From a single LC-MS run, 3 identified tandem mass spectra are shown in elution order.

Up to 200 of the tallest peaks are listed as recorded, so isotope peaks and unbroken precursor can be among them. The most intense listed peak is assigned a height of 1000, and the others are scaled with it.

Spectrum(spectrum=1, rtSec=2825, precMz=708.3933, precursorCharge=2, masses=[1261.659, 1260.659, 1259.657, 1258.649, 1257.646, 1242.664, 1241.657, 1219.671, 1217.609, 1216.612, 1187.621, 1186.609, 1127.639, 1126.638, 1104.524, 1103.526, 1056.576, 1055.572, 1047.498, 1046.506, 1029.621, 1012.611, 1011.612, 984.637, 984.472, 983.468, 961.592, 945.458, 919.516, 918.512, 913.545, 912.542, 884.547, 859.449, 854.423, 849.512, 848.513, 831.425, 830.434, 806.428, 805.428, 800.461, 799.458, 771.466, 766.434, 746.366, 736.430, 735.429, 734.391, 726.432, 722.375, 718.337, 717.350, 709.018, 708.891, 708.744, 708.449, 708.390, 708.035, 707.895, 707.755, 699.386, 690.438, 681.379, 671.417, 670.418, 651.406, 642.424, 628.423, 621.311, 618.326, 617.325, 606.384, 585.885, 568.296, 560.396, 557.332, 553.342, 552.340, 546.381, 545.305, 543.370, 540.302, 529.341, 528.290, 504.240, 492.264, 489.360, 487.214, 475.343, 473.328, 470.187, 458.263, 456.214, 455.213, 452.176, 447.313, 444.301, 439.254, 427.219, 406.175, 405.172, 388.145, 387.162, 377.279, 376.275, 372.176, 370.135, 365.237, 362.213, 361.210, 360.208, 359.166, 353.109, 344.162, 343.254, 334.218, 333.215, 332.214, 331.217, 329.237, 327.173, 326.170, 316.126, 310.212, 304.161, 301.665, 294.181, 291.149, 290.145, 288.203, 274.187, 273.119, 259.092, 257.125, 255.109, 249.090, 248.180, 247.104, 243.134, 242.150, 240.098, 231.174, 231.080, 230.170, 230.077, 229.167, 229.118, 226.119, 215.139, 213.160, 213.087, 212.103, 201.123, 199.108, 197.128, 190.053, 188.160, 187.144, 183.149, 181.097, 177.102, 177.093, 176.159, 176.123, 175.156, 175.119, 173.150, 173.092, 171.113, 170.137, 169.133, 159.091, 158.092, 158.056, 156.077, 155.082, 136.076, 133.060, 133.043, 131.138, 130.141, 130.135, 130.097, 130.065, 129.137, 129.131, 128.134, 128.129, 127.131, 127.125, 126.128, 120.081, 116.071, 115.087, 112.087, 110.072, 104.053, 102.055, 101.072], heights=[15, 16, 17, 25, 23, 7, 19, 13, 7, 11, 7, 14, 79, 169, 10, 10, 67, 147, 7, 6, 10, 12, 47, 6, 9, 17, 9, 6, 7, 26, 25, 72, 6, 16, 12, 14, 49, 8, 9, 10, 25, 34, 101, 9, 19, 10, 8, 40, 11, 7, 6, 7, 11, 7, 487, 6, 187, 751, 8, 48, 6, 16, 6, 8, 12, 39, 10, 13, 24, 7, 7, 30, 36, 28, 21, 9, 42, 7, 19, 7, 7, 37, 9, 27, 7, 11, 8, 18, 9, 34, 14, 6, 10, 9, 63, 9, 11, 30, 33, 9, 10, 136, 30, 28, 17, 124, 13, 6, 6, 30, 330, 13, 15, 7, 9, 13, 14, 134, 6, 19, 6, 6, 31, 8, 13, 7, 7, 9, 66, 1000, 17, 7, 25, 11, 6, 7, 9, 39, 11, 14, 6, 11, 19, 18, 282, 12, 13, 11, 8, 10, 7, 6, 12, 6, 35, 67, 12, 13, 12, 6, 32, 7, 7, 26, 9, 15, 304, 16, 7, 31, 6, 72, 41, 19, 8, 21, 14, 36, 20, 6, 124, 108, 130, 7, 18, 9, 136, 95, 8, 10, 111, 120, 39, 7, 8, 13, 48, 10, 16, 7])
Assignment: [TMT6plex]-MPVLEIVN[Deamidated]DR (99%)
Matched peaks: 175.119 (y1), 290.145 (y2), 405.172 (y3), 504.240 (y4), 617.325 (y5), 746.366 (y6), 859.449 (y7), 1055.572 (y9), 528.290 (y9(2+)), 361.210 (b1), 458.263 (b2), 557.332 (b3), 670.418 (b4), 799.458 (b5), 912.542 (b6), 1011.612 (b7), 1126.638 (b8), 1241.657 (b9), 158.092 (y1-NH3), 273.119 (y2-NH3), 387.162 (y3-H2O), 388.145 (y3-NH3), 487.214 (y4-NH3), 333.215 (a1), 529.341 (a3), 642.424 (a4), 771.466 (a5), 884.547 (a6), 699.386 (parent-H2O(2+)), 708.390 (parent(2+)), 169.133 (int PV-CO), 197.128 (int PV), 213.160 (int VL), 215.139 (int LE-CO), 243.134 (int LE), 310.212 (int PVL), 439.254 (int PVLE), 552.340 (int PVLEI), 651.406 (int PVLEIV), 102.055 (imm. E), 104.053 (imm. M), 112.087 (imm. R-NH3), 230.170 (intact tag), 126.128 (tag reporter), 127.125 (tag reporter), 127.131 (tag reporter), 128.129 (tag reporter), 128.134 (tag reporter), 129.131 (tag reporter), 129.137 (tag reporter), 130.135 (tag reporter), 130.141 (tag reporter), 131.138 (tag reporter), 170.137 (int PV-CO M+1), 176.123 (y1 M+1), 231.174 (intact tag M+1), 291.149 (y2 M+1), 334.218 (a1 M+1), 362.213 (b1 M+1), 406.175 (y3 M+1), 553.342 (int PVLEI M+1), 618.326 (y5 M+1), 671.417 (b4 M+1), 708.891 (parent(2+) M+1), 800.461 (b5 M+1), 913.545 (b6 M+1), 1012.611 (b7 M+1), 1056.576 (y9 M+1), 1127.639 (b8 M+1), 1242.664 (b9 M+1)

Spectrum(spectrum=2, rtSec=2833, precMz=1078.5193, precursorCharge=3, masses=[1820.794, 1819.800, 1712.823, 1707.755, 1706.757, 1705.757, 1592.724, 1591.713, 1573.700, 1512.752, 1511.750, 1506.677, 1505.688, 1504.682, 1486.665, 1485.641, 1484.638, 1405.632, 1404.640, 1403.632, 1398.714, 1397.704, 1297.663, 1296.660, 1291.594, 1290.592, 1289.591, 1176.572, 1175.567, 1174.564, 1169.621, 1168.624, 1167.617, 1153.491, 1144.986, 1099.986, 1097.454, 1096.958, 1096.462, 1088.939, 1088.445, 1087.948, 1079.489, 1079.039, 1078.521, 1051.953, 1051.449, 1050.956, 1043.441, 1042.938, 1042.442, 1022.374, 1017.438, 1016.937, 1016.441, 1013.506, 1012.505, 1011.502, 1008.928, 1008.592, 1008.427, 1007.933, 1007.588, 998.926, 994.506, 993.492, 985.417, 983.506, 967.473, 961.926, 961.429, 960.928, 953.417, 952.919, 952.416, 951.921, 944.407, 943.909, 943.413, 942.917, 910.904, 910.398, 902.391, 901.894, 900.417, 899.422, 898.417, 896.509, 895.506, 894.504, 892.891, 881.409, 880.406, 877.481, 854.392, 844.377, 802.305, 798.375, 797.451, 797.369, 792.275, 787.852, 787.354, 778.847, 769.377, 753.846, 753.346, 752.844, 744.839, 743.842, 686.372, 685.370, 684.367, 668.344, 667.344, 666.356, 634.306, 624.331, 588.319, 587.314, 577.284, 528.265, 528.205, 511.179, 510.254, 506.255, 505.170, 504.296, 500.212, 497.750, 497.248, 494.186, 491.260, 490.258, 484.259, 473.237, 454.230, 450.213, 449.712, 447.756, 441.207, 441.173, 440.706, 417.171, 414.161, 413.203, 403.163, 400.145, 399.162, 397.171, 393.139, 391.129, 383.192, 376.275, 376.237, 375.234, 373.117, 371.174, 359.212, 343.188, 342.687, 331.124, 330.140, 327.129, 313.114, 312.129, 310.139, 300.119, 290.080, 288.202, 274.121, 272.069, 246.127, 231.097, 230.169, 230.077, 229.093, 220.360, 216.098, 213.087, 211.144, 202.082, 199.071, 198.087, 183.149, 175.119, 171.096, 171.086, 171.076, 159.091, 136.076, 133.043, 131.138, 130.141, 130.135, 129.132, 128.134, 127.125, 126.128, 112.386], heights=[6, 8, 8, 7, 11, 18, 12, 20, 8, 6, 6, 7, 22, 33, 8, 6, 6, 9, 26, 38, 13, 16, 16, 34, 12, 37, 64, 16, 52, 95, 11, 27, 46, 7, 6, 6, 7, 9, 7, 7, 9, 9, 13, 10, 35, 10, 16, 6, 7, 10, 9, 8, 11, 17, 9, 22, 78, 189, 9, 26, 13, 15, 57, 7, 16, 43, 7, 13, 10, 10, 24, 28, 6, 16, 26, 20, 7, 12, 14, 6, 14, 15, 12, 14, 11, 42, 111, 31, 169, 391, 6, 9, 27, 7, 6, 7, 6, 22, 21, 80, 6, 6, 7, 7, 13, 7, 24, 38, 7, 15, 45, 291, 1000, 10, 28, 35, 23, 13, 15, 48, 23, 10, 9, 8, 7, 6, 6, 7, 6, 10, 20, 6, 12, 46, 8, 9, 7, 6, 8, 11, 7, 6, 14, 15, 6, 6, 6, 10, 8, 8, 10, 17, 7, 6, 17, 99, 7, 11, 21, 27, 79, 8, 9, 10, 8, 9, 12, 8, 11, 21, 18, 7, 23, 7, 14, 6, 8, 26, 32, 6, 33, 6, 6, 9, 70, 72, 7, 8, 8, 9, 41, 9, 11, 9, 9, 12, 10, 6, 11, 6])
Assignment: [TMT6plex]-EMSGYTIYDNTSNNTEC[Carbamidomethyl]LP[Oxidation]LPPDSLR as its M+1 isotope (90%)
Matched peaks: 175.119 (y1), 288.202 (y2), 375.234 (y3), 587.314 (y5), 684.367 (y6), 342.687 (y6(2+)), 797.451 (y7), 359.212 (b1), 490.258 (b2), 577.284 (b3), 634.306 (b4), 797.369 (b5), 898.417 (b6), 1011.502 (b7), 1174.564 (b8), 1289.591 (b9), 1403.632 (b10), 1504.682 (b11), 1591.713 (b12), 1705.757 (b13), 1819.800 (b14), 473.237 (y4-NH3), 666.356 (y6-H2O), 667.344 (y6-NH3), 880.406 (b6-H2O), 993.492 (b7-H2O), 1486.665 (b11-H2O), 1573.700 (b12-H2O), 769.377 (a5), 983.506 (a7), 183.149 (int LP-CO), 198.087 (int NT-H2O), 202.082 (int SN), 211.144 (int LP), 213.087 (int PD), 216.098 (int NT), 229.093 (int NN), 230.077 (int DN), 231.097 (int TE), 246.127 (int C[Carbamidomethyl]L-CO), 272.069 (int EC[Carbamidomethyl]-H2O), 274.121 (int C[Carbamidomethyl]L), 290.080 (int EC[Carbamidomethyl]), 300.119 (int PDS), 310.139 (int PPD), 312.129 (int NNT-H2O), 313.114 (int DNT-H2O), 330.140 (int NNT), 331.124 (int DNT), 373.117 (int TEC[Carbamidomethyl]-H2O), 391.129 (int TEC[Carbamidomethyl]), 393.139 (int YDN), 397.171 (int PPDS), 403.163 (int EC[Carbamidomethyl]L), 413.203 (int PDSL), 417.171 (int NTSN), 494.186 (int YDNT), 505.170 (int NTEC[Carbamidomethyl]), 510.254 (int PPDSL), 133.043 (imm. C(cam)), 136.076 (imm. Y), 230.169 (intact tag), 126.128 (tag reporter), 127.125 (tag reporter), 128.134 (tag reporter), 129.132 (tag reporter), 130.135 (tag reporter), 130.141 (tag reporter), 131.138 (tag reporter), 343.188 (y6(2+) M+1), 376.237 (y3 M+1), 491.260 (b2 M+1), 588.319 (y5 M+1), 668.344 (y6-NH3 M+1), 685.370 (y6 M+1), 686.372 (y6 M+2), 798.375 (b5 M+1), 881.409 (b6-H2O M+1), 899.422 (b6 M+1), 1012.505 (b7 M+1), 1013.506 (b7 M+2), 1175.567 (b8 M+1), 1176.572 (b8 M+2), 1290.592 (b9 M+1), 1291.594 (b9 M+2), 1404.640 (b10 M+1), 1405.632 (b10 M+2), 1505.688 (b11 M+1), 1592.724 (b12 M+1), 1706.757 (b13 M+1), 1707.755 (b13 M+2), 1820.794 (b14 M+1)

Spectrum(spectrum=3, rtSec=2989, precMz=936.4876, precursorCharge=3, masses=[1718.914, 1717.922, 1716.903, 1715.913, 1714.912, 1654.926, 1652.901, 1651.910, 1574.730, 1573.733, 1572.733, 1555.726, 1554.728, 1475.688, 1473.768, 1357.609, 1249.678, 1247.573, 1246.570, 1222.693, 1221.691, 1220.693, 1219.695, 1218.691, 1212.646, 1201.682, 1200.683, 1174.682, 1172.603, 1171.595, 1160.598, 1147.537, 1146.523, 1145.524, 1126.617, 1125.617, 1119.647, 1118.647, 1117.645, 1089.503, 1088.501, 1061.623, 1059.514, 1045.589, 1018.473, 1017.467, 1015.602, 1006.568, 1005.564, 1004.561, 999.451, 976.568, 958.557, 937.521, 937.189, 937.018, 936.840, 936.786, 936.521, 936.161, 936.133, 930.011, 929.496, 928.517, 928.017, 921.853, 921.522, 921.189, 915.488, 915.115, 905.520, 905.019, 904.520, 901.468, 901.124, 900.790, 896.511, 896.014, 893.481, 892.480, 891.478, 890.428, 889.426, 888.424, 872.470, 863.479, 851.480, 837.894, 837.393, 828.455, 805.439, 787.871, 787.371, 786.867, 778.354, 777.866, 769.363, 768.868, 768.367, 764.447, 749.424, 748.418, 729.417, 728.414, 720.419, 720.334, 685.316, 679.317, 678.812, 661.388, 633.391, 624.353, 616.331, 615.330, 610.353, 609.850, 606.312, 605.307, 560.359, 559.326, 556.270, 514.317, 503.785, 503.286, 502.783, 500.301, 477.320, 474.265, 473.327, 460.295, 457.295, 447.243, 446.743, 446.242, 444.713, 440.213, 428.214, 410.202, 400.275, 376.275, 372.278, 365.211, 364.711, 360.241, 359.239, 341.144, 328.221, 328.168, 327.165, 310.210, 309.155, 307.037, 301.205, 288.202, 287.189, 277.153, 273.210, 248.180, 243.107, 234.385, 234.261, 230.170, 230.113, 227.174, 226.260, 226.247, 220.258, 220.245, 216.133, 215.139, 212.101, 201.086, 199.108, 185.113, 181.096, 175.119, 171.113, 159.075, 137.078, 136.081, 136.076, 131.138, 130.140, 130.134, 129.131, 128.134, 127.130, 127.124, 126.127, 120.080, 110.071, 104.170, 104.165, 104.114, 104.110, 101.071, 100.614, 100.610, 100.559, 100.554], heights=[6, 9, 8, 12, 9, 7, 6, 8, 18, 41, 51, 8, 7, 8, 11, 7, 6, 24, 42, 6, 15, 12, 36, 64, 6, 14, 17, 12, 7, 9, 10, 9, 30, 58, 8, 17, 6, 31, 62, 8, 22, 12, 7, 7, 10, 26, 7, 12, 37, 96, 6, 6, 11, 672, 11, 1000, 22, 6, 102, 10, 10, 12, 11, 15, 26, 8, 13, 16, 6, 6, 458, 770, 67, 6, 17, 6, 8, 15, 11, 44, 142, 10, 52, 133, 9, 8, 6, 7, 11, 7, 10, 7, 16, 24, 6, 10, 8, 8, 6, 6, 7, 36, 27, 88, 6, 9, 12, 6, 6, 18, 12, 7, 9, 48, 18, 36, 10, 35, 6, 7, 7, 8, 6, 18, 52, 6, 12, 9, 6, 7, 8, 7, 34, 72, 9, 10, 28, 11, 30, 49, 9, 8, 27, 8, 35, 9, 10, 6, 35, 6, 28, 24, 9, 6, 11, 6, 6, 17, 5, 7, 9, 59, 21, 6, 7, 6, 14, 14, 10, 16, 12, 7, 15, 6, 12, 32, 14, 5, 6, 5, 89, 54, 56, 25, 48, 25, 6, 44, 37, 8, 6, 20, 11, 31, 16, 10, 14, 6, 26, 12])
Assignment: [TMT6plex]-AAQDLYLLTP[Oxidation]TQTGAEPADMDALR as its M+1 isotope (90%)
Matched peaks: 175.119 (y1), 288.202 (y2), 359.239 (y3), 474.265 (y4), 605.307 (y5), 720.334 (y6), 888.424 (y8), 444.713 (y8(2+)), 1017.467 (y9), 1088.501 (y10), 1145.524 (y11), 1246.570 (y12), 1475.688 (y14), 301.205 (b1), 500.301 (b3), 615.330 (b4), 728.414 (b5), 891.478 (b6), 1004.561 (b7), 1117.645 (b8), 1218.691 (b9), 999.451 (y9-H2O), 1357.609 (y13-NH3), 678.812 (y13-H2O(2+)), 1200.683 (b9-H2O), 273.210 (a1), 863.479 (a6), 976.568 (a7), 212.101 (int TGA-H2O), 230.113 (int TGA), 310.210 (int LLT-H2O), 328.221 (int LLT), 428.214 (int AQDL), 101.071 (imm. Q), 136.076 (imm. Y), 230.170 (intact tag), 126.127 (tag reporter), 127.124 (tag reporter), 127.130 (tag reporter), 128.134 (tag reporter), 129.131 (tag reporter), 130.134 (tag reporter), 130.140 (tag reporter), 131.138 (tag reporter), 137.078 (imm. Y M+1), 360.241 (y3 M+1), 606.312 (y5 M+1), 616.331 (b4 M+1), 679.317 (y13-H2O(2+) M+1), 729.417 (b5 M+1), 889.426 (y8 M+1), 890.428 (y8 M+2), 892.480 (b6 M+1), 893.481 (b6 M+2), 1005.564 (b7 M+1), 1006.568 (b7 M+2), 1018.473 (y9 M+1), 1089.503 (y10 M+1), 1118.647 (b8 M+1), 1119.647 (b8 M+2), 1146.523 (y11 M+1), 1201.682 (b9-H2O M+1), 1219.695 (b9 M+1), 1220.693 (b9 M+2), 1221.691 (b9 M+3), 1247.573 (y12 M+1)

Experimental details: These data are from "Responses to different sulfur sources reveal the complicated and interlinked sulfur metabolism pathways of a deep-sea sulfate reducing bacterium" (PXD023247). The sample was taken from Oceanidesulfovibrio marinus. Experimental condition: run type: fraction series; strain: CS1; material: cells. The digesting enzyme was trypsin. Spectra from Q Exactive Plus, fragmentation method HCD.